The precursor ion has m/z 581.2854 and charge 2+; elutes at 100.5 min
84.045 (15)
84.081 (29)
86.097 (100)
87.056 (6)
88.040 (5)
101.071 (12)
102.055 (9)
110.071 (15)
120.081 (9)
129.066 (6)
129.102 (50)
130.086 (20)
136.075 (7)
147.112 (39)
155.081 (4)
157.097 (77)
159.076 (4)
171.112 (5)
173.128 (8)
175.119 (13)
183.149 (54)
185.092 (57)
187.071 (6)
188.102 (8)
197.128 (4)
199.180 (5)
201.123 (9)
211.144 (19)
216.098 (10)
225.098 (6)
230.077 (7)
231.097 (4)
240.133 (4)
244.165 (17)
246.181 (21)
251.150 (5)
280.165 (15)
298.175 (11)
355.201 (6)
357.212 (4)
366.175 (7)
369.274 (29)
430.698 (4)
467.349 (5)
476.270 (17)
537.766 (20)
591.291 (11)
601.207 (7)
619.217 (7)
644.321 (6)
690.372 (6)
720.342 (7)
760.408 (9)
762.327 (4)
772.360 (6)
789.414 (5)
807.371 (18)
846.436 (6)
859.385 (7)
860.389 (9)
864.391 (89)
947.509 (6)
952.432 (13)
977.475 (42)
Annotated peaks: 147.112: y1+ +K | 246.181: y2+ +V | 476.270: y4+ +TE | 591.291: y5+ +D | 720.342: y6+ +E | 807.371: y7+ +S | 864.391: y8+ +G | 977.475: y9+ +L | 537.766: y10++ +P | 185.092: b2+ +SP | 298.175: b3+ +L | 129.102: y1-H2O+ | 130.086: y1-NH3+ | 357.212: y3-H2O+ | 280.165: b3-H2O+ | 157.097: a2+ | 171.112: internal LG | 183.149: internal PL-CO | 211.144: internal PL | 231.097: internal TE | 84.045: imm E-H2O | 84.081: imm K-NH3 | 86.097: imm L/I | 88.040: imm D | 102.055: imm E
Best candidate: SPLGSEDTEVK
How sure: 99%
Chemical formula: C48H80N12O21
Calculated monoisotopic mass: 1160.5561 Da
Precursor error: +0.1 ppm
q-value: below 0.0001
Protein match: Reticulon (rtn1a, Q4G5V7)
Position in protein: 216-226
Species: Danio rerio

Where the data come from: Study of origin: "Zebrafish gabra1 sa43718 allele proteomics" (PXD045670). Derived from Danio rerio. The sample: material: whole brain homogenate. Digestion of the proteins employed trypsin. Instrument | Q Exactive.